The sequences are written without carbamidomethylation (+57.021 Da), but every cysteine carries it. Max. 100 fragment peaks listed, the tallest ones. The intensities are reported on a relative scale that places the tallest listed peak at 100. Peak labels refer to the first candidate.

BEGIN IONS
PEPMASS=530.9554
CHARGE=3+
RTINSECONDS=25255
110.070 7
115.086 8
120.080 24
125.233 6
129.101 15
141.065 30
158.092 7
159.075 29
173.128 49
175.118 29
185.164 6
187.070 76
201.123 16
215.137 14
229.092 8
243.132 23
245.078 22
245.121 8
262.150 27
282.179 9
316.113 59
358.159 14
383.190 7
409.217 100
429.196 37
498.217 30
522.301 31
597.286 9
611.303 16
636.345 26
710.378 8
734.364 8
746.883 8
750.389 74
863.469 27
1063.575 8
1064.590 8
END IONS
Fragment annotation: {"y1 +R": 175.118, "y2 +S": 262.150, "y3 +F": 409.217, "y4 +L": 522.301, "y5 +N": 636.345, "y6 +N": 750.389, "y7 +L": 863.469, "y9 +SL": 1063.575, "b2 +AD": 187.070, "b3 +E": 316.113, "b4 +L": 429.196, "y1-NH3": 158.092, "y2-NH3": 245.121, "b6-H2O": 597.286, "a2": 159.075, "int. SL-CO": 173.128, "int. SL": 201.123, "int. EL-CO": 215.137, "int. NN": 229.092, "int. EL": 243.132, "int. DE": 245.078, "int. DEL": 358.159, "imm F": 120.080}
Best match: ADELVSLLNNLFSR (prob. 99%)
Modifications: none; Molecular formula: C70H115N19O23; Monoisotopic mass: 1589.8413 Da; Precursor error: +1.9 ppm; Share of listed intensity explained: 81%; Backbone bonds with an ion: 11 of 13; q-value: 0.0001; Protein match: adenylate cyclase (TRIADDRAFT_31746, B3S9N0); Protein positions: 293-306

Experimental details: The sample comes from Trichoplax sp. H2. The sample: material: whole animals. Digestion enzyme: trypsin. Spectra from Q Exactive, fragmentation method HCD.